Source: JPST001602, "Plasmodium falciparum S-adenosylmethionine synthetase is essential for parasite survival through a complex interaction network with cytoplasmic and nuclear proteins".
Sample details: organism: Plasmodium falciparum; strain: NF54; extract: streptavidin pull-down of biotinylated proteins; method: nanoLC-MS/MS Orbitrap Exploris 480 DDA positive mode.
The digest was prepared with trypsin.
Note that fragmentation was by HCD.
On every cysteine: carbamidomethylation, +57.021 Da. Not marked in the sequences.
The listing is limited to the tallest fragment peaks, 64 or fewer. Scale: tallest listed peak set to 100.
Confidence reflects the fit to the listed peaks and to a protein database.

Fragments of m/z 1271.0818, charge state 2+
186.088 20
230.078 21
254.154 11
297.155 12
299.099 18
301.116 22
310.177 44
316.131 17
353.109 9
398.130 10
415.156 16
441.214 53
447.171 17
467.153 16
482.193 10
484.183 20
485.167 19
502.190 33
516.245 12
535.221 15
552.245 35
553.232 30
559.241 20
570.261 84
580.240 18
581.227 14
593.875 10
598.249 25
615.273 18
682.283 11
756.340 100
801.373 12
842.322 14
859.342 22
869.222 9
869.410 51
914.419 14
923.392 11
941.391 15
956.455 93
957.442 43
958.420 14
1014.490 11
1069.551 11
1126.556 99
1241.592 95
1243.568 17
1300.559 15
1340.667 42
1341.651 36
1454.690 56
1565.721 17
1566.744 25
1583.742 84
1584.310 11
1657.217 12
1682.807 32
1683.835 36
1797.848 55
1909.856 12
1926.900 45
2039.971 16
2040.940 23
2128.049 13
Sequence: ANDNSLEDVENVDGLSLWEMYK (very strong, 99%)
Modifications: none
Molecular formula: C109H165N27O41S
Theoretical neutral mass: 2540.1377 Da
Explained intensity: 77%
Cleavage: one end was not made by the enzyme
Stretches of unproven order: A1-N2, Y21-K22
Peak identities: y5 756.34; y9 1126.56; y10 1241.59; y7 956.46; y4 570.26; y13 1583.74; y12 1454.69; y15 1797.85; y3 441.21; y6 869.41; y16 1926.90; y2 310.18; y11 1340.67; y4-H2O 552.25; b5 502.19; y14 1682.81; y4-NH3 553.23; b6-NH3 598.25; y13-NH3 1566.74; b8 859.34; b3 301.12; int(ND) 230.08; b5-H2O 484.18; b2 186.09; b5-NH3 485.17; b6 615.27; y13-H2O 1565.72; int(WEM) 447.17; int(WE) 316.13; b4 415.16; y17 2039.97; b12 1300.56; b9-NH3 941.39; b8-NH3 842.32; b9 958.42; y16-NH3 1909.86; int(SLWE) 516.25; y8 1069.55; b4-NH3 398.13